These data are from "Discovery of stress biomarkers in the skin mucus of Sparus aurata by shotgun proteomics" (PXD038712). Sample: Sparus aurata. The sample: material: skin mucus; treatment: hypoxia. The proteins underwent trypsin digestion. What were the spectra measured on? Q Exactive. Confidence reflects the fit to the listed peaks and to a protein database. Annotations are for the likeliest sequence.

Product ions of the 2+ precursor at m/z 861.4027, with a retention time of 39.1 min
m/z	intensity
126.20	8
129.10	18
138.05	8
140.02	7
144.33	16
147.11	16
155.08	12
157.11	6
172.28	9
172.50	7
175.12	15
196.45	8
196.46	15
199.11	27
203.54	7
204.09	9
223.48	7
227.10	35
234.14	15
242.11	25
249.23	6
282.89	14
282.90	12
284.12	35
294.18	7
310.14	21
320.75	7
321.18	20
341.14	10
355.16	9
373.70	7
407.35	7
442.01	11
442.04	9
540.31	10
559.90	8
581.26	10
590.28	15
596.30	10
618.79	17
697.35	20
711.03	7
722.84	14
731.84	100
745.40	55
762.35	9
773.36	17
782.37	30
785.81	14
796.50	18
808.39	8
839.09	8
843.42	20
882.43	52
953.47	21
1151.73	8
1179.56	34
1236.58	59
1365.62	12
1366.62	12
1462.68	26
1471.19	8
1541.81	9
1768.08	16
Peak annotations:
147.11: y1+
234.14: y2+
321.18: y3+
596.30: y6+
697.35: y7+
882.43: y9+
953.47: y10+
1179.56: y12+
590.28: y12++
1236.58: y13+
618.79: y13++
1365.62: y14+
1462.68: y15+
731.84: y15++
782.37: y16++
129.10: y1-H2O+
808.39: y8-NH3+
722.84: y15-H2O++
773.36: y16-H2O++
242.11: b3-H2O+
155.08: internal GP
199.11: internal TP
227.10: internal PE
284.12: internal PEG
355.16: internal GPEA
581.26: internal PEGPEA
1366.62: y14+ 13C
Putative IDs:
* ASTPEGPEAGQTFGASSK [99%]
Formula: C72H112N20O29; Calculated mass: 1720.7904 Da; Precursor mass error: +0.3 ppm; Explained intensity: 61%; Bond coverage: 12 of 17; Taxon: Sparus aurata; Order taken from the database: A1-S2, P7-E8, G10-Q11, F13-A15